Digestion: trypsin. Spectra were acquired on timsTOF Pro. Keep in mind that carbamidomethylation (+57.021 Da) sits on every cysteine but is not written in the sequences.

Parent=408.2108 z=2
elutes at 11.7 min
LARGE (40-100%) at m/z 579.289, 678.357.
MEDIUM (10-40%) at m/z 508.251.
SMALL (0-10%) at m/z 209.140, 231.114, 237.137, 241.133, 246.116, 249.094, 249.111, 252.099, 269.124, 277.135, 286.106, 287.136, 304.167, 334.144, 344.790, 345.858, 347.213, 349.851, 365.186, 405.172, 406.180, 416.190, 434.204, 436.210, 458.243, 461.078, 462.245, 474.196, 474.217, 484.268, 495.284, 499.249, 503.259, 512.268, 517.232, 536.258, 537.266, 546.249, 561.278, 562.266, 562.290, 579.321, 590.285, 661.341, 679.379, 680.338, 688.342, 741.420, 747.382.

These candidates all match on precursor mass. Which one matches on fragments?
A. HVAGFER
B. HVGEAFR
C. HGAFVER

A: HVAGFER. Series b and y, matched ions: 7 for A, 3 for B and 3 for C.

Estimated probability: 0.99
Ions assigned:
- 304.167: y2
- 508.251: y4
- 579.289: y5
- 678.357: y6
- 237.137: b2
- 365.186: b4
- 512.268: b5
- 287.136: y2-NH3
- 434.204: y3-NH3
- 246.116: y4-NH3++
- 561.278: y5-H2O
- 562.266: y5-NH3
- 661.341: y6-NH3
- 209.140: a2
- 484.268: a5